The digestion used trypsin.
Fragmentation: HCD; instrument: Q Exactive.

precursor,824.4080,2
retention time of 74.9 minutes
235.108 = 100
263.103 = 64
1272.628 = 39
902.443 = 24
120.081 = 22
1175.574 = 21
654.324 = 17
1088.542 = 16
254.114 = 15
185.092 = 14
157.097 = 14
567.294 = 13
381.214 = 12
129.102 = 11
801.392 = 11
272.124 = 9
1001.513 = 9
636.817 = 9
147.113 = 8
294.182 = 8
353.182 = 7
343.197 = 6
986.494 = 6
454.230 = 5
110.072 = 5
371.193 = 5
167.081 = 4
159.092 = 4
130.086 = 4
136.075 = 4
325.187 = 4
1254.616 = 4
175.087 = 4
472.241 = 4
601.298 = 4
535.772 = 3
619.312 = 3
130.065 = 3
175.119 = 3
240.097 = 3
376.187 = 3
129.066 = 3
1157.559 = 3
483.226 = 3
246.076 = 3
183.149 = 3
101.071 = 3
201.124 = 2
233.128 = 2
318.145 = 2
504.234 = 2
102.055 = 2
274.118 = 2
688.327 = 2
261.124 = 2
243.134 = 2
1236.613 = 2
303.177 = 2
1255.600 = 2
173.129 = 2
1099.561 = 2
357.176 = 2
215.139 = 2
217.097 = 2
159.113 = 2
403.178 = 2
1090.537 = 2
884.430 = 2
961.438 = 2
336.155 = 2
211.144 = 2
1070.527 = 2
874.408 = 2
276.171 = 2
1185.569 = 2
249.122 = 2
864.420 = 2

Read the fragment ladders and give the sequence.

The precursor at m/z 824.4080, charge 2+, has a neutral mass of 1646.801 Da.

The y series is read from the C-terminus and starts from water plus a proton (19.018):
y1 147.113: +128.095 = K
y2 294.182: +147.069 = F
y3 381.214: +87.032 = S
y4 567.294: +186.080 = W
y5 654.324: +87.030 = S
y6 801.392: +147.068 = F
y7 902.443: +101.051 = T
y8 1001.513: +99.070 = V
y9 1088.542: +87.029 = S
y10 1175.574: +87.032 = S
y11 1272.628: +97.054 = P
Spacing between the final y ion and MH+: 375.18 = a stretch of undetermined residues

Reading the b ions from the N-terminus, with a proton (1.007) as the start:
b2 263.103: +262.096 = a gap that could be D + F, or M + M
b3 376.187: +113.084 = L/I

From these steps alone: [262.096 Da]LPSSVTFSWSFK. Leu and Ile weigh the same, so both are written L.

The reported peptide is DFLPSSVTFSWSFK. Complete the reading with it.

- DF: calculated 262.095, observed 262.096
Peptide mass: 1646.798 Da (calculated).

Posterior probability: 99%
Peak identities: 235.11 -> a2, 263.10 -> b2, 1272.63 -> y11, 902.44 -> y7, 120.08 -> F immonium, 1175.57 -> y10, 654.32 -> y5, 1088.54 -> y9, 254.11 -> PSS-18 internal, 185.09 -> PS internal, 157.10 -> PS-28 internal, 567.29 -> y4, 381.21 -> y3, 129.10 -> y1-18, 801.39 -> y6, 272.12 -> PSS internal, 1001.51 -> y8, 636.82 -> y11^2, 147.11 -> y1, 294.18 -> y2, 371.19 -> PSSV internal, 167.08 -> PS-18 internal, 159.09 -> W immonium, 130.09 -> y1-17, 1254.62 -> y11-18, 472.24 -> PSSVT internal, 535.77 -> y9-18^2, 619.31 -> PSSVTF internal, 376.19 -> b3, 1157.56 -> y10-18, 183.15 -> LP-28 internal, 201.12 -> VT internal, 318.15 -> TFS-18 internal, 274.12 -> SW internal, 1255.60 -> y11-17, 173.13 -> VT-28 internal, 884.43 -> y7-18, 336.16 -> TFS internal, 211.14 -> LP internal, 1070.53 -> y9-18, 276.17 -> y2-18, 249.12 -> TF internal